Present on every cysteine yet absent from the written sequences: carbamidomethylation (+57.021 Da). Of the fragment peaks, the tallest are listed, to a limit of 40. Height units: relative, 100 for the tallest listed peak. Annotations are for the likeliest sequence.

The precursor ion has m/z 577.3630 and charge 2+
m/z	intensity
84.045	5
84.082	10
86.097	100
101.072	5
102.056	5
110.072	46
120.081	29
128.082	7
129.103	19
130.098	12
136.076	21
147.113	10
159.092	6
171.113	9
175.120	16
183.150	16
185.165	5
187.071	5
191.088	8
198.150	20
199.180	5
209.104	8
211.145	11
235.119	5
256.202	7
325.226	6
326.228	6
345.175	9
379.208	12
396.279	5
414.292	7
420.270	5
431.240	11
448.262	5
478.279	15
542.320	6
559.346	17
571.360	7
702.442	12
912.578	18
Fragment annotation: 147.113: y1 +K, 702.442: y6, 912.578: y8 +PL, 129.103: y1-H2O, 101.072: a2, 84.045: E-H2O immonium, 84.082: K-NH3 immonium, 86.097: L/I immonium, 102.056: E immonium
Peptide matches:
1. AGIPLIEIVTK (likely, 65%)
Observed mass: 1152.711 Da

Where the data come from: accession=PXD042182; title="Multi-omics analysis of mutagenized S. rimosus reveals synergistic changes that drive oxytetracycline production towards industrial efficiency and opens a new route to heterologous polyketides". Species: Streptomyces rimosus subsp. rimosus. Experimental condition: material: cells. Proteins were subjected to digestion with trypsin. Mass spectrometer: Q Exactive HF. Fragments with a clear isotope pattern were recalculated as singly charged ions.